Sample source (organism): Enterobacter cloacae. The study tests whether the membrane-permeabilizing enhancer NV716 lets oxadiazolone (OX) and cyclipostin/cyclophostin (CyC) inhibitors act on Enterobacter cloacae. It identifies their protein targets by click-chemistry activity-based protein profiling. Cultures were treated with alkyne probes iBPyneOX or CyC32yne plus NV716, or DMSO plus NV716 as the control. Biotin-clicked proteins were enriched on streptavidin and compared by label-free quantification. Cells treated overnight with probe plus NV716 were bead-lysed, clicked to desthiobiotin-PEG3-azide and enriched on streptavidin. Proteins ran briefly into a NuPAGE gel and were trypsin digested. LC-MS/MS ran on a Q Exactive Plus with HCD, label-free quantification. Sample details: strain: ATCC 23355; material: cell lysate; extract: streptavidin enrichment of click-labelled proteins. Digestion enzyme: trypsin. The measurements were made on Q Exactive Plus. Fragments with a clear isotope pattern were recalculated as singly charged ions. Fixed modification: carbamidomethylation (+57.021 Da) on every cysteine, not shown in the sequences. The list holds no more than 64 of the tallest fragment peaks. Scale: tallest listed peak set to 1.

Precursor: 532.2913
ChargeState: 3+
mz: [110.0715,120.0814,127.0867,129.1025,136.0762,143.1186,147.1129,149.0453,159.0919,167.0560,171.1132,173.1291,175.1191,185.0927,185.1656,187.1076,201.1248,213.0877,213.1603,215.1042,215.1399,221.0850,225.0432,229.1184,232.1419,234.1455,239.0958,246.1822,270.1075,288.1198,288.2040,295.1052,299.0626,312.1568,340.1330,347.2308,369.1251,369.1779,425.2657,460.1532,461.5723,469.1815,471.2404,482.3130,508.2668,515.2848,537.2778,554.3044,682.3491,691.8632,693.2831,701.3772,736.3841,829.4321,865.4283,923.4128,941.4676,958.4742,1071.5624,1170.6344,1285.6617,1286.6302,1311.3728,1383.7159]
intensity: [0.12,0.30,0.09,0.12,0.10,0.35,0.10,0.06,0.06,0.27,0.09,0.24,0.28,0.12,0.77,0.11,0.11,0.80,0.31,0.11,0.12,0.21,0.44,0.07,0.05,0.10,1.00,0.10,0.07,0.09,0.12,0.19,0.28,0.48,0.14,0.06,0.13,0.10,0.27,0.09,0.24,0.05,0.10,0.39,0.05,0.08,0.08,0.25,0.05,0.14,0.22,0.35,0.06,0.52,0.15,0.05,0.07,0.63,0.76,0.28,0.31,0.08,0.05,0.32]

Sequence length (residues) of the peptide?
A total of 13 residues.

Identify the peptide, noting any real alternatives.
VLPDVLEQFEHLR, 99%

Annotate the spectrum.
110.0715 (immonium H), 120.0814 (immonium F), 175.1191 (y(1)), 185.1656 (a(2)), 213.1603 (b(2)), 288.2040 (y(2)), 312.1568 (int PDV), 425.2657 (y(3)), 461.5723 (y(11)+++), 537.2778 (y(4)-NH3), 554.3044 (y(4)), 691.8632 (y(11)++), 701.3772 (y(5)), 829.4321 (y(6)), 958.4742 (y(7)), 1071.5624 (y(8)), 1170.6344 (y(9)), 1285.6617 (y(10))